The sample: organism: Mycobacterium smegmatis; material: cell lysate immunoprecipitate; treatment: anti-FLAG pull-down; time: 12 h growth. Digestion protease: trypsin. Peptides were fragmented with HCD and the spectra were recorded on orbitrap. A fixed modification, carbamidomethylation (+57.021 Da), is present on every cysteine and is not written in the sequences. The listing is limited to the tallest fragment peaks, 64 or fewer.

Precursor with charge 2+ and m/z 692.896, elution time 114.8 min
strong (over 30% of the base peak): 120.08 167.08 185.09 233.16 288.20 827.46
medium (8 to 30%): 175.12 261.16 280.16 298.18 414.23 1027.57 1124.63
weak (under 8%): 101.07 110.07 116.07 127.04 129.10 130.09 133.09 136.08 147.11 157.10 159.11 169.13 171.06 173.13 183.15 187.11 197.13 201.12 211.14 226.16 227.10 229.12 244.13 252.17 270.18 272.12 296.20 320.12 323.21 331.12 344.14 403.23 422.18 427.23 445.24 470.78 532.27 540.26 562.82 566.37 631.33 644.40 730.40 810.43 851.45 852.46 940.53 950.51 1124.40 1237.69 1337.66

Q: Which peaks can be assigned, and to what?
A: y7 (827.46); internal-PS (185.09); F immonium (120.08); y2 (288.20); a2 (233.16); internal-PS-H2O (167.08); y10 (1124.63); internal-LPS-H2O (280.16); internal-LPS (298.18); y7++ (414.23); y1 (175.12); b2 (261.16); y9 (1027.57); internal-PV (197.13); internal-PS-CO (157.10); y5 (631.33); internal-SI-CO (173.13); internal-PV-CO (169.13); y6 (730.40); y7-NH3 (810.43); y8 (940.53); internal-SI (201.12); internal-LP-CO (183.15); internal-PVVED (540.26); internal-LP (211.14); b4-H2O (427.23); y3 (403.23); b4 (445.24); internal-PVV (296.20); y8++ (470.78); y4 (532.27); internal-VE (229.12); internal-VED (344.14); y10++ (562.82)

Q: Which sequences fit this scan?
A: FLPSIPVVEDLR
Match confidence: very high, 99%

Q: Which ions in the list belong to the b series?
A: b2 and b4.